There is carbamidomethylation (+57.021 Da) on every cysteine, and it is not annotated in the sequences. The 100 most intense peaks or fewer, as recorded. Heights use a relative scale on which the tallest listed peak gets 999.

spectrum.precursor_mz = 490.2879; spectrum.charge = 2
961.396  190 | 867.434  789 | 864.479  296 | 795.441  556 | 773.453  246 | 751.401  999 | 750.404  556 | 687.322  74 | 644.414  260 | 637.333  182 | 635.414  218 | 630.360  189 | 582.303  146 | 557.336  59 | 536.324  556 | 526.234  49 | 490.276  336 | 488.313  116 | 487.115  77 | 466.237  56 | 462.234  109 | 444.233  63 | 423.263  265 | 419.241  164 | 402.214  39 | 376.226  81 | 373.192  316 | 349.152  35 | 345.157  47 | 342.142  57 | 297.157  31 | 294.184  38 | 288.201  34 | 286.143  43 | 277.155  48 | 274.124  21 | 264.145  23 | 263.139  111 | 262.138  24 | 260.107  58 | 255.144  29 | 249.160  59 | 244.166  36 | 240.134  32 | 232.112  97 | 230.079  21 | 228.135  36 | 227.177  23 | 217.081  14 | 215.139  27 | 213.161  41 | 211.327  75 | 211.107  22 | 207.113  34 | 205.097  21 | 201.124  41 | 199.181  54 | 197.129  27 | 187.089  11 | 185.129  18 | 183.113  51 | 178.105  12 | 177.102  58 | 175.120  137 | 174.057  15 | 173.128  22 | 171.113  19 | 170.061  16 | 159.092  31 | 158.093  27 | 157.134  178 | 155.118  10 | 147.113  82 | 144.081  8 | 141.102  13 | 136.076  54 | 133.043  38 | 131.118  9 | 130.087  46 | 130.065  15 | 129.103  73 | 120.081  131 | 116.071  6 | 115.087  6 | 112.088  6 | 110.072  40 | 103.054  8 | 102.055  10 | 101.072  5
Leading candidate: ALCVIYLK [0.95]
Chemical formula: C46H78N10O11S; Monoisotopic mass: 978.5572 Da; Error: +4.1 ppm; Bonds covered: 5 of 7; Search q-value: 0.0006; Residues the ladder does not order: A1-L2, Y6-L7
Interpreted peaks: {"795.44": "y6", "423.26": "y3", "635.41": "y5", "157.13": "a2", "147.11": "y1", "129.10": "y1-H2O", "444.23": "b4", "136.08": "imm Y", "345.16": "b3", "130.09": "y1-NH3", "133.04": "imm C(cam)", "185.13": "b2"}

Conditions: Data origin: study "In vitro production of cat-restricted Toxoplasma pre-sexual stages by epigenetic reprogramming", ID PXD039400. The study's record names Homo sapiens and Toxoplasma gondii RH. Conditions of this sample: strain: RH AP2XII-1 mAID / AP2XI-2 mAID; material: infected human foreskin fibroblast cells; genotype: AP2XII-1 and AP2XI-2 conditional double knockdown (auxin-inducible degron); treatment: indole-3-acetic acid (AP2 depletion); time: 48 h; medium: DMEM with 10% fetal bovine serum. Protease: trypsin. Data were collected on Q Exactive HF.